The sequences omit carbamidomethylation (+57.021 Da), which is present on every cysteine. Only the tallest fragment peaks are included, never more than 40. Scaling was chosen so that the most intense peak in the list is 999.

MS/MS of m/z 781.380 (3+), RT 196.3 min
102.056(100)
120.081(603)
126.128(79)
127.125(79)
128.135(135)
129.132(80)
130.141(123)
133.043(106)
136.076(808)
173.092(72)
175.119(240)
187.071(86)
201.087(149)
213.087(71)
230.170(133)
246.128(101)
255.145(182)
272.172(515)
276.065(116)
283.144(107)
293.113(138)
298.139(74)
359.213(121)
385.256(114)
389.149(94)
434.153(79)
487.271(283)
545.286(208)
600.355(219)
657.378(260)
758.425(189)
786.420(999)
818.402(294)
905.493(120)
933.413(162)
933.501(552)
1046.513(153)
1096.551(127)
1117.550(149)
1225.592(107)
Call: TKEQLGEFYEALDCLCIPR
Probability correct: 99%
PTMs: only the fixed ones
Calculated mass: 2341.1083 Da
Explained intensity: 51%
Protein's organism: Homo sapiens
Residues the ladder does not order: T1-E10, L12-D13, C14-L15
Assignments:
102.056(100) imm(E)
120.081(603) imm(F)
126.128(79) n/a
127.125(79) n/a
128.135(135) n/a
129.132(80) n/a
130.141(123) n/a
133.043(106) imm(C(cam))
136.076(808) imm(Y)
173.092(72) int. EA-CO
175.119(240) y1+
187.071(86) int. GE
201.087(149) int. EA
213.087(71) n/a
230.170(133) n/a
246.128(101) n/a
255.145(182) y2-NH3+
272.172(515) y2+
276.065(116) int. DC
283.144(107) n/a
293.113(138) int. YE
298.139(74) n/a
359.213(121) n/a
385.256(114) y3+
389.149(94) int. LDC
434.153(79) int. CLC
487.271(283) n/a
545.286(208) y4+
600.355(219) n/a
657.378(260) n/a
758.425(189) n/a
786.420(999) n/a
818.402(294) y6+
905.493(120) n/a
933.413(162) n/a
933.501(552) n/a
1046.513(153) y8+
1096.551(127) n/a
1117.550(149) y9+
1225.592(107) n/a

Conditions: The sample was prepared from Homo sapiens. Conditions of this sample: material: induced sputum supernatant. Fragmented using HCD.